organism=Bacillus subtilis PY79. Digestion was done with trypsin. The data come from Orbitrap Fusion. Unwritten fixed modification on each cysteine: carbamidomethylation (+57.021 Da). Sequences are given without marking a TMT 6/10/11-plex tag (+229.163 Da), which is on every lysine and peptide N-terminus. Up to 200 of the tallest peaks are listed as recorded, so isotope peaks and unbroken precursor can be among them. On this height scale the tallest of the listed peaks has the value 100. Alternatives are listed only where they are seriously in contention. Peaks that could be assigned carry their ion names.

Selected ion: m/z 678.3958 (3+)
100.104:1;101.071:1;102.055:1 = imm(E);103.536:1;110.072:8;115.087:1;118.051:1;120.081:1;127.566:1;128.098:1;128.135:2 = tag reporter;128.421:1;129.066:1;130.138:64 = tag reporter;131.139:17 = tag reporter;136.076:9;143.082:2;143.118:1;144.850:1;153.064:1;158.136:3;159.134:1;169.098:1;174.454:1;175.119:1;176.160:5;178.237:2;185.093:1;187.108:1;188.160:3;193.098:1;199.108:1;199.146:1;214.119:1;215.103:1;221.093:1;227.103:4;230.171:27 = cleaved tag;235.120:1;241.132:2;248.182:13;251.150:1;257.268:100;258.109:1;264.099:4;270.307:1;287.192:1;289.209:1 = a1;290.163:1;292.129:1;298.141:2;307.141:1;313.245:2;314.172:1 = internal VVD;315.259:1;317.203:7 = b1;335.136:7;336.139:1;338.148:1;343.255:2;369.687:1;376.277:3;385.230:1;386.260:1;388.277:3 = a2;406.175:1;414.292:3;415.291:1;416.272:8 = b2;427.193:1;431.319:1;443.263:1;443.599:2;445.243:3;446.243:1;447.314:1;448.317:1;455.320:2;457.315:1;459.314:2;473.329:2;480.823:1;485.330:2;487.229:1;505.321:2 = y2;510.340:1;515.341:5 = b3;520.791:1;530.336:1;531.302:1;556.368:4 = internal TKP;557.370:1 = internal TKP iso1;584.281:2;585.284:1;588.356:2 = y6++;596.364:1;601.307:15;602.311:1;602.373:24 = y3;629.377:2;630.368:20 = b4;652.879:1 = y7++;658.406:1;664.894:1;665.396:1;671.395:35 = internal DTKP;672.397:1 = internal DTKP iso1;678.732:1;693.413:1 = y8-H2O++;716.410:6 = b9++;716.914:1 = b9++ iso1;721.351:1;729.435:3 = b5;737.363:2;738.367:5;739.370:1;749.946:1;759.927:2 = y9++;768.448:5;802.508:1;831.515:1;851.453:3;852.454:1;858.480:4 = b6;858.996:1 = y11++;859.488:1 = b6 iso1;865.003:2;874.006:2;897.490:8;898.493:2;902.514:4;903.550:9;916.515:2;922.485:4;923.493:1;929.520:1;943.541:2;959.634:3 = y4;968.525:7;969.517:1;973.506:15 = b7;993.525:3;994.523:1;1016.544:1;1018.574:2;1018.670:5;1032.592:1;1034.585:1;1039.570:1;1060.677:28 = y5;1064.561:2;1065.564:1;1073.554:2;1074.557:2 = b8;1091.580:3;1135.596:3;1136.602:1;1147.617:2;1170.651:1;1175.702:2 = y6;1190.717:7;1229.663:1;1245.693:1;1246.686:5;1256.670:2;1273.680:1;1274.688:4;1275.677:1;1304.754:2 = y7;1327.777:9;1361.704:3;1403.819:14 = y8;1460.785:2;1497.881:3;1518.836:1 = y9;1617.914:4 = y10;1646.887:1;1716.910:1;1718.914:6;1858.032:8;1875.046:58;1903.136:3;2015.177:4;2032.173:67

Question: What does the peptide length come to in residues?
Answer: 12 residues long.

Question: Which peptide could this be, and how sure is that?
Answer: SVVDVEDTKPKE
Assignment confidence: 99%

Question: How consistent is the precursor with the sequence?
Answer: The deviation from the calculated m/z of 678.3960 is -0.2 ppm.

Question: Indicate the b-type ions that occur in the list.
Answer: b1, b2, b3, b4, b5, b6, b7, b8 and b9.